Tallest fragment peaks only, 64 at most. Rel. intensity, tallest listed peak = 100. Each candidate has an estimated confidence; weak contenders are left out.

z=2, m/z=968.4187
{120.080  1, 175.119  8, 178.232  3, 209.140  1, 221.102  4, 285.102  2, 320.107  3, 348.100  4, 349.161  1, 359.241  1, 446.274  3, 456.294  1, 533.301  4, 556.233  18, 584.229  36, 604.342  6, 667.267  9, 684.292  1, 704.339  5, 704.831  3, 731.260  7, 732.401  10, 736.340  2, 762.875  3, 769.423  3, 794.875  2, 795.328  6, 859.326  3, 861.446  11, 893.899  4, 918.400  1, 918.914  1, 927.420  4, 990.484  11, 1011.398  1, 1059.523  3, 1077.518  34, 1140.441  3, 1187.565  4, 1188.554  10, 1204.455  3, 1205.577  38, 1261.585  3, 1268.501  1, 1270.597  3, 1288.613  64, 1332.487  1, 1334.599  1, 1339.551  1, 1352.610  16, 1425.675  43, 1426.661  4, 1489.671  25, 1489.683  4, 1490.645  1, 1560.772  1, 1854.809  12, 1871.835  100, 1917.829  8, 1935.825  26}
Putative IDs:
1) C[+39.9949]GFVHM[+15.9949]QSEEQASSAIR: favoured, 70%
Precursor neutral mass: 1934.823 Da
Explained peaks: 120.080: imm F, 175.119: y1+, 285.102: int HM[+15.9949], 320.107: a3+, 348.100: b3+, 359.241: y3+, 446.274: y4+, 533.301: y5+, 556.233: a5+, 584.229: b5+, 604.342: y6+, 667.267: b6-CH4SO+, 731.260: b6+, 732.401: y7+, 736.340: y13-H2O++, 762.875: y14-CH4SO++, 794.875: y14++, 795.328: b7-CH4SO+, 859.326: b7+, 861.446: y8+, 990.484: y9+, 1011.398: b9-CH4SO+, 1077.518: y10+, 1140.441: b10-CH4SO+, 1187.565: y11-H2O+, 1188.554: y11-NH3+, 1204.455: b10+, 1205.577: y11+, 1268.501: b11-CH4SO+, 1288.613: y12-CH4SO+, 1332.487: b11+, 1334.599: y12-H2O+, 1352.610: y12+, 1425.675: y13-CH4SO+, 1489.671: y13+, 1935.825: parent+

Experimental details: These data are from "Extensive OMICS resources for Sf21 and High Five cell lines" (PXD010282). The study's record names Spodoptera frugiperda and Trichoplusia ni. Sample conditions: strain: High Five; material: cells; extract: tryptic peptides, high pH reversed-phase prefractionated; method: MaxQuant Andromeda peak list, HCD FTMS. Proteolysis was carried out with trypsin. Multiply charged fragments may be listed at their singly charged m/z, since the data were charge-deconvoluted.